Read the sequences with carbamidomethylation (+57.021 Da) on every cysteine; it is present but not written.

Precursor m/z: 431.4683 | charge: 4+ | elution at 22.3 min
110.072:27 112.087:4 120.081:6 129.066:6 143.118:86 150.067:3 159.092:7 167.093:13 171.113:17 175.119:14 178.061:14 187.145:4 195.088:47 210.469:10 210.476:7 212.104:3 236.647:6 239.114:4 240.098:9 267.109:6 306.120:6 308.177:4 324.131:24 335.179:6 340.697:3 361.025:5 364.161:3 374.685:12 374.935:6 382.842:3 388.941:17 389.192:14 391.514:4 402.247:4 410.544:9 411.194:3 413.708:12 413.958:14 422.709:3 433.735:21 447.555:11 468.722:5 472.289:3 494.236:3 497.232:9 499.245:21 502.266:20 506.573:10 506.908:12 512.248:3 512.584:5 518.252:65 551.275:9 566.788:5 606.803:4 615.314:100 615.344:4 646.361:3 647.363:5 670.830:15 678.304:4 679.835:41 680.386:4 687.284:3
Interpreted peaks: y9++ at 615.314, a2 at 143.118, y12+++ at 518.252, int GH at 195.088, y10++ at 679.835, immonium H at 110.072, int GHE at 324.131, y11+++ at 499.245, y6++ at 433.735, y7++ at 502.266, b2 at 171.113, y12++++ at 388.941, y10-H2O++ at 670.830, y12++++ isotope at 389.192, y1 at 175.119, y13++++ isotope at 413.958, int GH-CO at 167.093, y13++++ at 413.708, y11++++ at 374.685, y13+++ at 551.275, y9+++ at 410.544, immonium W at 159.092, y11++++ isotope at 374.935, int GHE-H2O at 306.120, y7+++ at 335.179, int HE at 267.109, y8++ at 566.788, y9-NH3++ at 606.803, y5 at 680.386, int HE-CO at 239.114, immonium R-NH3 at 112.087, b5 at 494.236, int HEP at 364.161, y5++ at 340.697
Leading candidate: AVGHEPEHWSVYRR - near certain, 99%
Mods: none
Precursor error: +3.2 ppm
Intensity explained: 79%
Protein's organism: Homo sapiens
Measured neutral mass: 1721.844 Da
Stretches of unproven order: S10-R13

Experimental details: The sample derives from Homo sapiens. Recorded for this sample: strain: U2OS; material: cells; method: Q Exactive HF; fraction: F4. The digesting enzyme was trypsin. Which fragmentation method? HCD.